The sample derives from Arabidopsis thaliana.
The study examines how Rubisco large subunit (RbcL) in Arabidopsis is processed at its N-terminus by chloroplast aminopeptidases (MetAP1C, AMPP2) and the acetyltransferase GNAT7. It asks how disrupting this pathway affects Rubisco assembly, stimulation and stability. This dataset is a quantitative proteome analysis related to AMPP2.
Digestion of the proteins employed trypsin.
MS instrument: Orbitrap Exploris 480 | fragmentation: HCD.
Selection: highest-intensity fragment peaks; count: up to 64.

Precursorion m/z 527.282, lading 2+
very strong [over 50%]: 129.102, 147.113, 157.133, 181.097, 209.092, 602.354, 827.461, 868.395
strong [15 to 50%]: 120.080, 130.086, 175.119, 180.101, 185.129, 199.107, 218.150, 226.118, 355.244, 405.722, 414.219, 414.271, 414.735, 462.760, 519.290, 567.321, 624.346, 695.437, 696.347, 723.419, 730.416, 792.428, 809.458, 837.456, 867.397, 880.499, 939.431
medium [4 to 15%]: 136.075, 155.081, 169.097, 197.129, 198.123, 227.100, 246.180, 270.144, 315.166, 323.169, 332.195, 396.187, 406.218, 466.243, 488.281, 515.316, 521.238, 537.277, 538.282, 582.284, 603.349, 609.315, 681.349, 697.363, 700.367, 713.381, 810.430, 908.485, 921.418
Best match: EPPQSTPAVK
How sure: 99%
Chemical formula: C46H76N12O16 | Monoisotopic mass: 1052.5502 Da | Matched intensity: 42% | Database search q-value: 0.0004 | Precursor neutral mass: 1052.549 Da | Order not shown by the fragments: P7-A8
Assigned peaks: y1-18 (129.102), y1-17 (130.086), y1 (147.113), a2 (199.107), b2-18 (209.092), b2 (227.100), y2 (246.180), internal TPA (270.144), internal PPQ (323.169), y8-17(2+) (405.722), y4 (414.271), y9(2+) (462.760), y5 (515.316), b5-18 (521.238), internal PQSTPA (582.284), y6 (602.354), y7-17 (713.381), y7 (730.416), y8-18 (809.458), y8-17 (810.430), y8 (827.461)